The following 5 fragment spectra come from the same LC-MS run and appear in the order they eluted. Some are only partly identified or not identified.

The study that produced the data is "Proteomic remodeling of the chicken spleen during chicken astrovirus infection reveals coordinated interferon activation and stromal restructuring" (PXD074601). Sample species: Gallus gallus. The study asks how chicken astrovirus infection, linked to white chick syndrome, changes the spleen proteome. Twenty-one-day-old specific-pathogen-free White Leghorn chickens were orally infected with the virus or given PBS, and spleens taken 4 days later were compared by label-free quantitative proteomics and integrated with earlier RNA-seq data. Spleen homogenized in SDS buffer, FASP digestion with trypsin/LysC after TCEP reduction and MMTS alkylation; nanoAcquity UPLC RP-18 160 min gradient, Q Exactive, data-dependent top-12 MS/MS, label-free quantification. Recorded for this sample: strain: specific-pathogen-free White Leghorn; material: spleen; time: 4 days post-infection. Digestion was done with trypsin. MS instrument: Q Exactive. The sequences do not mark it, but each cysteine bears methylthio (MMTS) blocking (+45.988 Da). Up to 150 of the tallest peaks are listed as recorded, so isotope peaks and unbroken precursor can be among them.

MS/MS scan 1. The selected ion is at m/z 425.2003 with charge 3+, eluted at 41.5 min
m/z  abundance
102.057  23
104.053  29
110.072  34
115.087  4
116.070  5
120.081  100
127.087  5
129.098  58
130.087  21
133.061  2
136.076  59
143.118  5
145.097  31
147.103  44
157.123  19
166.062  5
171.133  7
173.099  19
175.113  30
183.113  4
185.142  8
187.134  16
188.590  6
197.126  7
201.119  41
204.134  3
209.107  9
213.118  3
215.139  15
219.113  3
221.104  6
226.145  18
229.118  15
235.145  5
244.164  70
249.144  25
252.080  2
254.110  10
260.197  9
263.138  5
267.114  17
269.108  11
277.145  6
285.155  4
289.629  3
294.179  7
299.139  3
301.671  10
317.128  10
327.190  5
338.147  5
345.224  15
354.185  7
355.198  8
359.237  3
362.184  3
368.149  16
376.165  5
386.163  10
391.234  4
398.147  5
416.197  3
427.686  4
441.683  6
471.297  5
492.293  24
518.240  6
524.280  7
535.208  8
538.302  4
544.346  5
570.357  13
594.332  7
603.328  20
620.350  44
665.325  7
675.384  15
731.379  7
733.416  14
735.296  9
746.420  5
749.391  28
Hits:
1. MHEHAEFFPK with an M+1 precursor - very strong, 98%
Theoretical neutral mass: 1271.5757 Da; Order not fixed by the main ion series: M1-H2, A5-E6, P9-K10
Peaks accounted for:
* 104.053 = immonium M
* 110.072 = immonium H
* 120.081 = immonium F
* 130.087 = y1-NH3
* 244.164 = y2
* 269.108 = b2
* 338.147 = internal-EHA
* 368.149 = b6++
* 391.234 = y3
* 398.147 = b3
* 441.683 = b7++
* 535.208 = b4
* 538.302 = y4
* 735.296 = b6

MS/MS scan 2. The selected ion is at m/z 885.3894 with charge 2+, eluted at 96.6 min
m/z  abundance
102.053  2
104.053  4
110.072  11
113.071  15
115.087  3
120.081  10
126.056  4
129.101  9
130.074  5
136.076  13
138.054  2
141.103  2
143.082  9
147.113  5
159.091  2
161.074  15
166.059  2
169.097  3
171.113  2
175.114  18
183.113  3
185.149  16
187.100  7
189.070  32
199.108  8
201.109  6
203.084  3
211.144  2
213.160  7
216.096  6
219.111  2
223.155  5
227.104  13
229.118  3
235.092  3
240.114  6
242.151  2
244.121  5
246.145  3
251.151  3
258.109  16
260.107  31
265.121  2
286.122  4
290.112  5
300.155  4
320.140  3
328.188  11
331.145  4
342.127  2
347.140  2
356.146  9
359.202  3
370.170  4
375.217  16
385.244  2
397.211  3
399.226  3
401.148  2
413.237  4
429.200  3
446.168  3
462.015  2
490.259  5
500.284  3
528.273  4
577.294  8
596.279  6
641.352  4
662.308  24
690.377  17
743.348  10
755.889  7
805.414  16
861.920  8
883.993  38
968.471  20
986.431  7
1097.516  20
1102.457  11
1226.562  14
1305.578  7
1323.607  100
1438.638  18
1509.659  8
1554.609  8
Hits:
1. GMAADPEEYDLSDLSR with an M+1 precursor - very strong, 99%
Theoretical neutral mass: 1767.7621 Da; Order not fixed by the main ion series: G1-M2, D13-R16
Peaks accounted for:
* 104.053 = immonium M
* 115.087 = internal-AA-CO
* 136.076 = immonium Y
* 143.082 = internal-AA
* 161.074 = a2
* 189.070 = b2
* 199.108 = internal-PE-CO
* 203.084 = internal-MA
* 227.104 = internal-PE
* 229.118 = internal-DL
* 258.109 = internal-AAD
* 260.107 = b3
* 331.145 = b4
* 342.127 = internal-DPE
* 356.146 = internal-PEE
* 446.168 = b5
* 490.259 = y4
* 577.294 = y5
* 662.308 = y11++
* 690.377 = y6
* 805.414 = y7
* 968.471 = y8
* 1097.516 = y9
* 1226.562 = y10
* 1305.578 = y11-H2O
* 1323.607 = y11
* 1438.638 = y12
* 1509.659 = y13

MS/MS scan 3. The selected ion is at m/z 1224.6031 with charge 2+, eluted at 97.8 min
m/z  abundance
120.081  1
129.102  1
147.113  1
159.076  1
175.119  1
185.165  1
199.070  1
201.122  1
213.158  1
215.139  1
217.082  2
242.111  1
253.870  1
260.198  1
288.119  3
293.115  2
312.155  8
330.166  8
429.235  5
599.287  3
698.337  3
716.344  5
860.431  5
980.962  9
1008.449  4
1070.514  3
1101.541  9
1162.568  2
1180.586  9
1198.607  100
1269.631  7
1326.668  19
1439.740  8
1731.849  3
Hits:
1. DTLVTGEYEIGAPPGSSSGPSANLK with an M+1 precursor - very strong, 99%
Theoretical neutral mass: 2446.1864 Da; Order not fixed by the main ion series: D1-T2, T5-E7, Y8-E9, P14-N23
Peaks accounted for:
* 129.102 = y1-H2O
* 147.113 = y1
* 159.076 = internal-TG
* 185.165 = internal-LV-CO
* 199.070 = b2-H2O
* 201.122 = internal-VT
* 213.158 = internal-LV
* 215.139 = internal-TL
* 217.082 = b2
* 260.198 = y2
* 288.119 = internal-TGE
* 293.115 = internal-EY
* 312.155 = b3-H2O
* 330.166 = b3
* 429.235 = b4
* 698.337 = b7-H2O
* 716.344 = b7
* 1008.449 = b9
* 1101.541 = y12
* 1180.586 = y13-H2O
* 1198.607 = y13
* 1269.631 = y14
* 1326.668 = y15
* 1439.740 = y16
* 1731.849 = y18

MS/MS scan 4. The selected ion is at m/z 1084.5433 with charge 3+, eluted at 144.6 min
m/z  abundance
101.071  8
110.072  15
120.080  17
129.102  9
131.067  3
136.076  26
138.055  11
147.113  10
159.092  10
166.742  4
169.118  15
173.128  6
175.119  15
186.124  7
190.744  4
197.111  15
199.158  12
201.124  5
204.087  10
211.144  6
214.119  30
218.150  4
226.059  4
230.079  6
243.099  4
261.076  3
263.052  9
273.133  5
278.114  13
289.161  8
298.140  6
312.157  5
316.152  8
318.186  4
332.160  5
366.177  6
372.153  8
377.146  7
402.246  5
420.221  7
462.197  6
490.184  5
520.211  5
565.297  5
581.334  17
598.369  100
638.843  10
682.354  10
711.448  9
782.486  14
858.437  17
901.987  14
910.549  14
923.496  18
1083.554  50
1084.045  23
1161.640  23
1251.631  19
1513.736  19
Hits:
1. VNYNQENWDQLLQQLSN(+0.98)NHQAIPVINR with an M+2 precursor - moderate, 80%
2. VNYNQENWDQLLQQLSNN(+0.98)HQAIPVINR with an M+2 precursor - very weak, 10%
Peaks accounted for for the first candidate:
* 101.071 = immonium Q
* 110.072 = immonium H
* 136.076 = immonium Y
* 159.092 = immonium W
* 173.128 = internal-LS-CO
* 175.119 = y1
* 186.124 = a2
* 201.124 = internal-LS
* 211.144 = internal-IP
* 214.119 = b2
* 230.079 = internal-N(+0.98)N
* 278.114 = internal-NY
* 289.161 = y2
* 298.140 = internal-LSN(+0.98)-H2O
* 316.152 = internal-LSN(+0.98)
* 372.153 = internal-NQE
* 402.246 = y3
* 520.211 = internal-NYNQ
* 581.334 = y10++
* 598.369 = y5
* 638.843 = y11++
* 682.354 = y12++
* 711.448 = y6
* 782.486 = y7
* 858.437 = y15-NH3++
* 910.549 = y8
* 923.496 = y16++
* 1161.640 = y10
* 1251.631 = y21++

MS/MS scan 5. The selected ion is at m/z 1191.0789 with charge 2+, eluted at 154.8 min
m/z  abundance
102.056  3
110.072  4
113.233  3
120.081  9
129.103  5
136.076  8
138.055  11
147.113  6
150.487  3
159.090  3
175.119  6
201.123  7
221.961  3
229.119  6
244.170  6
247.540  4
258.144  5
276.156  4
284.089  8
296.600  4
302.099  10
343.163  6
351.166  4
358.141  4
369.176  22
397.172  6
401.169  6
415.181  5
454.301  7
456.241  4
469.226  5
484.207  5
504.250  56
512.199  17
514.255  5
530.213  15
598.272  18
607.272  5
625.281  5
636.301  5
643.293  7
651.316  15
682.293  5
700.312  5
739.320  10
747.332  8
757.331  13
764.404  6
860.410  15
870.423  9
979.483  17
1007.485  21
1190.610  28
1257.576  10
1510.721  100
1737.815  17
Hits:
1. EGDLDLGGLPGVDYSQLFPMEK with an M+1 precursor - very strong, 99%
Theoretical neutral mass: 2379.1304 Da; Order not fixed by the main ion series: E1-D3, P10-V12, D13-Y14, S15-Q16, P19-M20
Peaks accounted for:
* 102.056 = a1
* 120.081 = immonium F
* 129.103 = y1-H2O
* 136.076 = immonium Y
* 147.113 = y1
* 201.123 = internal-DL-CO
* 229.119 = internal-DL
* 258.144 = y2-H2O
* 276.156 = y2
* 284.089 = b3-H2O
* 302.099 = b3
* 343.163 = internal-DLGG
* 358.141 = internal-PME
* 369.176 = internal-PGVD
* 397.172 = b4-H2O
* 401.169 = internal-GDLD
* 415.181 = b4
* 504.250 = y4
* 512.199 = b5-H2O
* 530.213 = b5
* 625.281 = b6-H2O
* 643.293 = b6
* 651.316 = y5
* 700.312 = b7
* 739.320 = b8-H2O
* 757.331 = b8
* 764.404 = y6
* 870.423 = b9
* 979.483 = y8
* 1257.576 = y10
* 1510.721 = y13